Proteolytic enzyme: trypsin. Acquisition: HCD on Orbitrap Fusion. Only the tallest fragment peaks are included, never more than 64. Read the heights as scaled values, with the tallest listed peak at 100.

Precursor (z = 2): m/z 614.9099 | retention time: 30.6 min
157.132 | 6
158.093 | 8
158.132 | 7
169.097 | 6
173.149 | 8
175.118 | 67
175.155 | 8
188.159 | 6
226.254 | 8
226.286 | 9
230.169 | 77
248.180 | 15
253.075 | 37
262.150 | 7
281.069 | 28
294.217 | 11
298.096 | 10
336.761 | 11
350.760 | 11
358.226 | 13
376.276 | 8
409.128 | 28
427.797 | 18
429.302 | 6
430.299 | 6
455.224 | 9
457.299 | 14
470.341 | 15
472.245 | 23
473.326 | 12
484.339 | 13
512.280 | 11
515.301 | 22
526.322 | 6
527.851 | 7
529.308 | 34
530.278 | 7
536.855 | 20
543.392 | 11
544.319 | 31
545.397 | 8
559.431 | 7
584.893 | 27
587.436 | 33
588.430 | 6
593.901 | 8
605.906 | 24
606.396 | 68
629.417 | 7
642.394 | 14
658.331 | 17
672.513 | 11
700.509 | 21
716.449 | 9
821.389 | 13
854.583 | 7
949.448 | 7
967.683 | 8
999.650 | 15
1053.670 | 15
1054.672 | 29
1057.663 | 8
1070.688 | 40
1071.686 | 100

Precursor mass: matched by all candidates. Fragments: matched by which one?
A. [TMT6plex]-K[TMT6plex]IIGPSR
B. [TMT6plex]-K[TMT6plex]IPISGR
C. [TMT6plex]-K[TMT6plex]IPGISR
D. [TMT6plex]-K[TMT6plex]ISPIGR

Best fit: C
In terms of matched b and y ions, the counts are 9 for A, 6 for B, 11 for C and 6 for D.

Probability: 0.85
Marked peaks: y1-NH3 (158.093) | y1 (175.118) | intact tag (230.169) | y2 (262.150) | b4++ (427.797) | b5++ (484.339) | y5-NH3 (512.280) | b6++ (527.851) | y5 (529.308) | a1 (559.431) | b1 (587.436) | prec-H2O++ (605.906) | prec-NH3++ (606.396) | y6 (642.394) | a2 (672.513) | b2 (700.509) | b4 (854.583) | b5 (967.683)